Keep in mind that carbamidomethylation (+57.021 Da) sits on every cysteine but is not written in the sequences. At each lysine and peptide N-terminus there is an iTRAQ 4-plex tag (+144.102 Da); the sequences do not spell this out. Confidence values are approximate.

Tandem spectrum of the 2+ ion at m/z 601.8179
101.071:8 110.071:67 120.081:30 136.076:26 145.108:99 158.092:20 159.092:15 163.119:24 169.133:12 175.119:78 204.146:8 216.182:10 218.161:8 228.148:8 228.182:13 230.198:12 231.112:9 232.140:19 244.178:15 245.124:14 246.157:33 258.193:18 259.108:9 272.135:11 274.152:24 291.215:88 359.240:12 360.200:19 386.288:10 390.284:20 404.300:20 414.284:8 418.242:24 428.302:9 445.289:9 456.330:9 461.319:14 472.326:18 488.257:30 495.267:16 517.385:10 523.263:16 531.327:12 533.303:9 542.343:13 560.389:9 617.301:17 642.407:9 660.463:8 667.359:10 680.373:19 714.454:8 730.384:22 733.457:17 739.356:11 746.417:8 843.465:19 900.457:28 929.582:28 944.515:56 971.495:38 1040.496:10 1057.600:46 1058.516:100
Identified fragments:
ion	m/z
y(1) +R	175.119
y(5)	533.303
y(6) +F	680.373
y(8) +GY	900.457
y(9) +A	971.495
b(1) +S	232.140
b(3) +AG	360.200
b(4) +Y	523.263
y(1)-NH3	158.092
y(2)-NH3	245.124
b(6)-H2O	739.356
a(1)	204.146
a(4)	495.267
imm. F	120.081
imm. Y	136.076
cleaved tag	145.108
Candidates:
  SAGYFSALSR (confidence 0.99)
Molecular formula: C51[13C]3H83N14[15N]O16 | Mass error: -0.1 ppm | Intensity explained: 32% | Bonds covered: 6 of 9 | Protein's organism: Mus musculus | Termini: one end was not made by the enzyme

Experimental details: Taxonomy: Mus musculus. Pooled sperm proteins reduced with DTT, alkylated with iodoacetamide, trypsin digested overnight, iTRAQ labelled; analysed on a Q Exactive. Sample conditions: material: sperm; itraq mix: Cmtm4 knockout and wild type. Proteins were cut into peptides with trypsin. The data come from Q Exactive.